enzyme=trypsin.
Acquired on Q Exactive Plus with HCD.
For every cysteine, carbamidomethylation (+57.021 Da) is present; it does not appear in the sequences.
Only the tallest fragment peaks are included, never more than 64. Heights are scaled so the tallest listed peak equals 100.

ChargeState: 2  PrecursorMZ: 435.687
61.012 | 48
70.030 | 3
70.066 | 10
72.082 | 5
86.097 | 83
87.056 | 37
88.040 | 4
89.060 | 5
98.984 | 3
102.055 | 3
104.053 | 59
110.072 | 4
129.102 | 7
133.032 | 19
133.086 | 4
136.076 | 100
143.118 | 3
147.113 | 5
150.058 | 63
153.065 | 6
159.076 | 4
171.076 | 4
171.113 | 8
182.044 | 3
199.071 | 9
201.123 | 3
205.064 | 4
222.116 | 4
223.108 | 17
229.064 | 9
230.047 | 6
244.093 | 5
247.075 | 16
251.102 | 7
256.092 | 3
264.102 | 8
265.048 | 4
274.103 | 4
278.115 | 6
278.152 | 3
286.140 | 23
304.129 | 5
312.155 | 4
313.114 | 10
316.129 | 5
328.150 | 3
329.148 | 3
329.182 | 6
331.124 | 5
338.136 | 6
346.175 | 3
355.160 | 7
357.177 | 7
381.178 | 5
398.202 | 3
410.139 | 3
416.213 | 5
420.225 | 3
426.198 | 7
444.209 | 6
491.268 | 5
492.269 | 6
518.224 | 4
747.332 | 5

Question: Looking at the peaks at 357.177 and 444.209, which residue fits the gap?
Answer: The spacing comes out at 87.032. That corresponds to serine (S), residue mass 87.032.

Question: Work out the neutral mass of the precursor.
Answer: 869.359 Da, i.e. (m/z − 1.00728) × 2.

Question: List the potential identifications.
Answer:
1. LGDASYNM: 99%

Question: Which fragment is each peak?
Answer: y1 at 150.058, y2 at 264.102, b2 at 171.113, b3 at 286.140, b4 at 357.177, b5 at 444.209, y2-NH3 at 247.075, y3-NH3 at 410.139, b5-H2O at 426.198, a2 at 143.118, a4 at 329.182, a5 at 416.213, int. AS at 159.076, int. SY-CO at 223.108, int. GDA at 244.093, int. SY at 251.102, int. DAS-H2O at 256.092, int. DAS at 274.103, int. YN at 278.115, int. GDAS at 331.124, imm. L/I at 86.097, imm. N at 87.056, imm. D at 88.040, imm. M at 104.053, imm. Y at 136.076

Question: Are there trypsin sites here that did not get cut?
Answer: Missed cleavages: none.

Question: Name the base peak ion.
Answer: m/z 136.076 represents imm. Y, namely the immonium ion of tyrosine.